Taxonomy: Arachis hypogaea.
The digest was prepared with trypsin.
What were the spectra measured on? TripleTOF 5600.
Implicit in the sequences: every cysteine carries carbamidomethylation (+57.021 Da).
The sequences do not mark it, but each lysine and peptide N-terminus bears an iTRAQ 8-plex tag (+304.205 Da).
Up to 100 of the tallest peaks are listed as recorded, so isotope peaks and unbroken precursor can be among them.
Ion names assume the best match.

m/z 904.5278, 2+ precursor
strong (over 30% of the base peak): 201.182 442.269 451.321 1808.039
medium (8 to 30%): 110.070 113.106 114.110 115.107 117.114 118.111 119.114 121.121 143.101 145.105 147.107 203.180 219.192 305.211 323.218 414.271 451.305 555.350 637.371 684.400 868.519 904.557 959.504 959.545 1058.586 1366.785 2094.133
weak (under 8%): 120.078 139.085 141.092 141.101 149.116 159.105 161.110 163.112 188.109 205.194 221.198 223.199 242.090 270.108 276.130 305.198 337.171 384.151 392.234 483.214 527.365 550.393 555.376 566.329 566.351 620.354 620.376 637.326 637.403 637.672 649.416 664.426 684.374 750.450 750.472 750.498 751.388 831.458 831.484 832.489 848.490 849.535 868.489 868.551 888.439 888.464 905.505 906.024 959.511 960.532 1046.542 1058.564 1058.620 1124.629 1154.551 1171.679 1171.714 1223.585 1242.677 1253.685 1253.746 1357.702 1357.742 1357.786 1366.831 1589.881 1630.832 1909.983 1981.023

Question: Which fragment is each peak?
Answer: 451.321 [y1 +K] | 566.351 [y2 +D] | 637.371 [y3 +A] | 750.472 [y4 +L] | 849.535 [y5 +V] | 1253.685 [y8 +EFQ] | 1366.785 [y9 +I] | 442.269 [b1 +H] | 555.350 [b2 +I] | 684.400 [b3 +E] | 831.458 [b4 +F] | 959.511 [b5 +Q] | 1058.586 [b6 +V] | 1171.679 [b7 +L] | 1357.742 [b9 +AD] | 620.354 [y3-NH3] | 414.271 [a1] | 527.365 [a2] | 110.070 [Imm-H] | 305.211 [whole tag] | 113.106 [tag reporter] | 114.110 [tag reporter] | 115.107 [tag reporter] | 117.114 [tag reporter] | 118.111 [tag reporter] | 119.114 [tag reporter] | 121.121 [tag reporter]

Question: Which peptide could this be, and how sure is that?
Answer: HIEFQVLADK, 0.99

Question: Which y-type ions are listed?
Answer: y1, y2, y3, y4, y5, y8 and y9.

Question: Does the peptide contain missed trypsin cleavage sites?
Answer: The peptide contains none.

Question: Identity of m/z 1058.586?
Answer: Assignment for m/z 1058.586: b6, i.e. the first 6 residues (HIEFQV), charge 1+.